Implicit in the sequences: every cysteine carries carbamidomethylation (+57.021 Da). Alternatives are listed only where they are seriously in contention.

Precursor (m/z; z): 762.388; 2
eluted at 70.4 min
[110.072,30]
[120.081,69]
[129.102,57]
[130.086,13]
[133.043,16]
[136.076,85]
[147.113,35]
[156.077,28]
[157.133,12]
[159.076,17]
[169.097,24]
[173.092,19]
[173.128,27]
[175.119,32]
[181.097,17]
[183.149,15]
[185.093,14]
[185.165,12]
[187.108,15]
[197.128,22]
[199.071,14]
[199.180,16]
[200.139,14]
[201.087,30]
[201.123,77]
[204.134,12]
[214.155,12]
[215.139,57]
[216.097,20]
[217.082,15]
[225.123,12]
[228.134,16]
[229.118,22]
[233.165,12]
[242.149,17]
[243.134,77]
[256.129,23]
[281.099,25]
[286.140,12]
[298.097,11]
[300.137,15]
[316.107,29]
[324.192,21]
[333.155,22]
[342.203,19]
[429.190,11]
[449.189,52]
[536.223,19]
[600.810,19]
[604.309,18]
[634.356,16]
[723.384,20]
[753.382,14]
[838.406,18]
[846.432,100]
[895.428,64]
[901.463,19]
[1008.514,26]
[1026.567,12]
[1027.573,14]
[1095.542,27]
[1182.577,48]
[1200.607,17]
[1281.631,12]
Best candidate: ELVSSLGDTYNGLR
Confidence in the match: 99%
Share of listed intensity explained: 32%
Bond coverage: 8 of 13
Source protein: Dynein heavy chain (GL50803_0093736, A8BNB4)
Location: 2832-2845
Species: Giardia intestinalis
Measured neutral mass: 1522.761 Da
Fragment ions:
136.076,imm Y
175.119,y1
215.139,a2
225.123,b2-H2O
243.134,b2
286.140,int. LGD
324.192,b3-H2O
342.203,b3
723.384,y6
753.382,precursor-H2O++
838.406,y7
895.428,y8
1008.514,y9
1095.542,y10
1182.577,y11

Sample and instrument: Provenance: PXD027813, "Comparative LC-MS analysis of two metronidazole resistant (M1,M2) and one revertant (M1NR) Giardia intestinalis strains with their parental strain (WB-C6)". The sample originates from Giardia lamblia ATCC 50803. Proteomic comparison of two UV-mutagenesis-derived, in vitro selected metronidazole-resistant Giardia intestinalis lines (M1, M2) and a spontaneous sensitive revertant (M1NR) with their parental line WB-C6, to find changes underlying metronidazole resistance. Four replicates per line were grown without metronidazole; M1 was also grown with 20 µM metronidazole. Peptides were produced with trypsin as the protease. The spectra come from Q Exactive Plus, and fragmentation was by HCD.